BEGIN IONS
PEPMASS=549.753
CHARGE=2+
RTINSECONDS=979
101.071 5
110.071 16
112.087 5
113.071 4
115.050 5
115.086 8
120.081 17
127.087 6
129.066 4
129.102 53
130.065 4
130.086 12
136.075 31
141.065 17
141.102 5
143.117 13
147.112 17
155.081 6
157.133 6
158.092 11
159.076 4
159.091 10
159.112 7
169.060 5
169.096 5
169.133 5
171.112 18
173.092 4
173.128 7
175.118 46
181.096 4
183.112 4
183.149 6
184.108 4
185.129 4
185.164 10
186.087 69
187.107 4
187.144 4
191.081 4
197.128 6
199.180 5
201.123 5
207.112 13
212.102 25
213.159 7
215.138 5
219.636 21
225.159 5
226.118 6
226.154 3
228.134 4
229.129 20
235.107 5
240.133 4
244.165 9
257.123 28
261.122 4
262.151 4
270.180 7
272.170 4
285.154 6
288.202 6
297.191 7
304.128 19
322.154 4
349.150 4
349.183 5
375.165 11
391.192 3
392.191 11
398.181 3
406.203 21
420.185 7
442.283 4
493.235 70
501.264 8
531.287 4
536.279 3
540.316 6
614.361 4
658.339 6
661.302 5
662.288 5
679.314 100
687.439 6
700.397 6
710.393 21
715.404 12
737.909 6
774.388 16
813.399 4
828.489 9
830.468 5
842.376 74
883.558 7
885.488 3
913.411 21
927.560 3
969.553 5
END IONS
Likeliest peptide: GGAAYWSGSSR, 99%
Formula: C47H67N15O16; Calculated monoisotopic mass: 1097.4890 Da; Bonds covered: 9 of 10; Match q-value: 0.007; Measured neutral mass: 1097.491 Da; Termini: one end was not made by the enzyme; Order not fixed by the main ion series: none
Ions assigned:
- 175.118: y1
- 262.151: y2
- 349.183: y3
- 406.203: y4
- 493.235: y5
- 679.314: y6
- 842.376: y7
- 913.411: y8
- 115.050: b2
- 186.087: b3
- 257.123: b4
- 420.185: b5
- 661.302: y6-H2O
- 662.288: y6-NH3
- 158.092: a3
- 229.129: a4
- 392.191: a5
- 101.071: internal-GA-CO
- 129.066: internal-GA
- 207.112: internal-AY-CO
- 235.107: internal-AY
- 112.087: imm(R-NH3)
- 136.075: imm(Y)
- 159.091: imm(W)

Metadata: Sample details: organism: Homo sapiens; material: ancient dental calculus; protein fraction: insoluble (GuHCl). Peptides were generated by digestion with trypsin.